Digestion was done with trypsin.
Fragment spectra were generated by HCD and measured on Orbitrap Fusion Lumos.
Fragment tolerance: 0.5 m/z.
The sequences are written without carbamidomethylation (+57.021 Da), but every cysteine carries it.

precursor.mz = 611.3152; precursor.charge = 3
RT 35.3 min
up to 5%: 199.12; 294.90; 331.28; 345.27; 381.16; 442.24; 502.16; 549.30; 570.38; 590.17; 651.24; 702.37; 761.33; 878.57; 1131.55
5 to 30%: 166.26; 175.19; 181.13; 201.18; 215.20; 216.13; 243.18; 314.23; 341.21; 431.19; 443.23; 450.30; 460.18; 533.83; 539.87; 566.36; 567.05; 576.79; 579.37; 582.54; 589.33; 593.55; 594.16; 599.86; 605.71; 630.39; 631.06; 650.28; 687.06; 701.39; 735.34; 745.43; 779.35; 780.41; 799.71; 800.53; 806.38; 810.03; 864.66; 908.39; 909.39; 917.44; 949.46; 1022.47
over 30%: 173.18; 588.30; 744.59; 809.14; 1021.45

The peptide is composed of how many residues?
Residues: 15.

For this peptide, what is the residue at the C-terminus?
Arginine, R.

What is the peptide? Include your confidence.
{"SQEDLKEQLAMVERR": "99%"}

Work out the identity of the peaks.
166.26 = y(2)(2+), 173.18 = b(3)(2+), 175.19 = y(1), 199.12 = b(2)-17, 216.13 = b(2), 314.23 = y(2)-17, 331.28 = y(2), 345.27 = b(3), 566.36 = y(9)(2+), 605.71 = precursor-18(3+), 630.39 = y(10)(2+), 687.06 = b(12)(2+) or y(11)(2+), 701.39 = b(6), 702.37 = b(6)+i, 744.59 = y(12)(2+), 761.33 = y(6), 809.14 = y(13)(2+), 1131.55 = y(9)

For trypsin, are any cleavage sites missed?
Cleavage did not occur after K6 and R14; the total is 2.

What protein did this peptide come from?
Myosin-2 (MYH2, Q9UKX2), residues 1669 to 1683 (other genes whose proteins hold it: 1).

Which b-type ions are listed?
b2, b3 and b6.